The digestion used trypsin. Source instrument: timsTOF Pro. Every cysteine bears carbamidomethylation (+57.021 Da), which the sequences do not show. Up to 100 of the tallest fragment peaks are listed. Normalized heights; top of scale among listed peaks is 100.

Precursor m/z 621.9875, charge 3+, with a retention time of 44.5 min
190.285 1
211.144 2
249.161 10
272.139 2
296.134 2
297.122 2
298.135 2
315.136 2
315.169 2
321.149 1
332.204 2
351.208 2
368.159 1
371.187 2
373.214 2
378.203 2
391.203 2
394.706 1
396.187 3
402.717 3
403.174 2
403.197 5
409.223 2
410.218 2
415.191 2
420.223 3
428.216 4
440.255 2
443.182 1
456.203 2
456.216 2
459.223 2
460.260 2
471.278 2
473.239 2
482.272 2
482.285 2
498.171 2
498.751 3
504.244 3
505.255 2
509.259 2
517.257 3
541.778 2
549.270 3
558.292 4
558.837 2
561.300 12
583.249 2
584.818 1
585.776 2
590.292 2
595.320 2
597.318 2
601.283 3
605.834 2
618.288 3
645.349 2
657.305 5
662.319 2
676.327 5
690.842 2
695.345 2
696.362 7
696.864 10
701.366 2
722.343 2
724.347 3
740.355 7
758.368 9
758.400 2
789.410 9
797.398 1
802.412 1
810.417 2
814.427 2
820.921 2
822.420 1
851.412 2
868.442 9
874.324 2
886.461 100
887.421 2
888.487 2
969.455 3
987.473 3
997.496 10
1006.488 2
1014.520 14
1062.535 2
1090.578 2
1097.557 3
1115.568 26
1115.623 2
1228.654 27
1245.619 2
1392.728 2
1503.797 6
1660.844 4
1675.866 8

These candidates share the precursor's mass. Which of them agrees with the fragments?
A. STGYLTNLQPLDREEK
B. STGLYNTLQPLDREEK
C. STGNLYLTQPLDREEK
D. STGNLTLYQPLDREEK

C
Counting the matched b and y ions gives 6 for A, 7 for B, 11 for C and 8 for D.

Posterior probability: 99%
Interpreted peaks: y4 561.300, y5 676.327, y6 789.410, y7 886.461, y8 1014.520, y9 1115.568, y9++ 558.292, y10 1228.654, y11++ 696.362, y14 1675.866, b5 473.239, y8-NH3 997.496, y9-H2O 1097.557, b6-H2O 618.288, internal-PL 211.144, internal-YLT 378.203, internal-REE 415.191, internal-PLDR 482.272, internal-PLDREE 740.355, y11++ iso1 696.864